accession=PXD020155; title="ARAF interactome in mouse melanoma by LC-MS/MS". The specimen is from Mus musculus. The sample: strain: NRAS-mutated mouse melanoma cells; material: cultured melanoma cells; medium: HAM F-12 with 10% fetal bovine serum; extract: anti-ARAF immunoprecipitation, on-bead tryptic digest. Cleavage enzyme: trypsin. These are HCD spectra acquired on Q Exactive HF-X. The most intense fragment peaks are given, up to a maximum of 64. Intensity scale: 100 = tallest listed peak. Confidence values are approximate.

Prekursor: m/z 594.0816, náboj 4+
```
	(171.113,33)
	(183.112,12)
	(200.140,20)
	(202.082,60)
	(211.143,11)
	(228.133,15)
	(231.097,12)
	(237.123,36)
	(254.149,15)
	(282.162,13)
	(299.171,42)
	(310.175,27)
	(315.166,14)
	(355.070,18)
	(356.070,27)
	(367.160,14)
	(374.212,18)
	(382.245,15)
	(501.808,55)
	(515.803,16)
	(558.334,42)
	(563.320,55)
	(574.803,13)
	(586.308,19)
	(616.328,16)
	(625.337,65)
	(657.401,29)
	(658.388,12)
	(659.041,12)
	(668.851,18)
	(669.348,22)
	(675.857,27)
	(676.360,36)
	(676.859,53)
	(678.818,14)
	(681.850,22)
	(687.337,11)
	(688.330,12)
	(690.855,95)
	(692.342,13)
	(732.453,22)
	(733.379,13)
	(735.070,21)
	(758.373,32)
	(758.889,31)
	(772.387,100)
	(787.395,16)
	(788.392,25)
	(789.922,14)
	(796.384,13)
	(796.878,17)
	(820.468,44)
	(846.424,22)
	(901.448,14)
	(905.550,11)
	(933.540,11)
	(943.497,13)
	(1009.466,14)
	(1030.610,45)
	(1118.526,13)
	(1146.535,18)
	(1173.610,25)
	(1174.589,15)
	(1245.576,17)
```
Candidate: AVTEMNGRIVGSKPLYVALAQR
Confidence: highly likely, 90%
Modified residues: none; Molecular formula: C104H177N31O30S; Share of listed intensity explained: 17%; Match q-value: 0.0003; Protein: Polyadenylate-binding protein (Pabpc4, Q6PHQ9); Taxon: Mus musculus; Precursor neutral mass: 2372.297 Da; Order taken from the database: A1-V2, T3-K13, A18-L19, A20-R22
Explained peaks:
b2: 171.113
b3-H2O: 254.149
y3: 374.212
y9++: 515.803
y5: 558.334
y6: 657.401
y20+++: 735.070
y7: 820.468
y8: 933.540
y9: 1030.610